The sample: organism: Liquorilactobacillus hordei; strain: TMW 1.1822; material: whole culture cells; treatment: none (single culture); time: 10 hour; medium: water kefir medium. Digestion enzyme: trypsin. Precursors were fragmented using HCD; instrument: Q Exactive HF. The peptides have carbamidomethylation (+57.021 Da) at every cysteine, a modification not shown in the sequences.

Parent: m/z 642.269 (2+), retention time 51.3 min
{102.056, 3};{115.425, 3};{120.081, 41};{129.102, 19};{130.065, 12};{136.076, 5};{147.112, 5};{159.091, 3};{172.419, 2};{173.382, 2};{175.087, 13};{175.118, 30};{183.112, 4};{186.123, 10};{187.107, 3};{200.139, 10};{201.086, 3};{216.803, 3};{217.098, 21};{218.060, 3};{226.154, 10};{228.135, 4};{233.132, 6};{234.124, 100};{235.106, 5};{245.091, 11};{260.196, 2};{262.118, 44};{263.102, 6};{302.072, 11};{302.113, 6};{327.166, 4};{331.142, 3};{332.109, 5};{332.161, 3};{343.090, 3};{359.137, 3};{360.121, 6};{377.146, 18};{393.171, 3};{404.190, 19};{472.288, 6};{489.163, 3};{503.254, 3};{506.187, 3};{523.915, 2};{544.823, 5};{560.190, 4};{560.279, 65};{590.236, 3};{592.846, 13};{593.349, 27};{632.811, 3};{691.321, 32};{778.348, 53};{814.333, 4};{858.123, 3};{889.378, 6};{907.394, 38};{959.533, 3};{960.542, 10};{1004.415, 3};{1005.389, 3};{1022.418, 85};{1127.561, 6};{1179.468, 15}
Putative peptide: NFDESMGVNDR
Match confidence: 99%
Molecular formula: C51H78N16O21S | Theoretical neutral mass: 1282.5248 Da | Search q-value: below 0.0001 | Protein: Bifunctional protein GlmU (glmU, A0A3S6QMT3) | Protein positions: 220-230 | Species: Liquorilactobacillus hordei | Measured neutral mass: 1282.523 Da | Order not shown by the fragments: N1-F2, N9-D10
Fragment assignments:
102.056: immonium E
120.081: immonium F
175.118: y1
234.124: a2
235.106: int. FD-28
245.091: b2-17
262.118: b2
263.102: int. FD
332.109: int. DES
359.137: b3-18
360.121: b3-17
377.146: b3
404.190: y3
489.163: b4-17
503.254: y4
506.187: b4
560.279: y5
691.321: y6
778.348: y7
889.378: y8-18
907.394: y8
1004.415: y9-18
1005.389: y9-17
1022.418: y9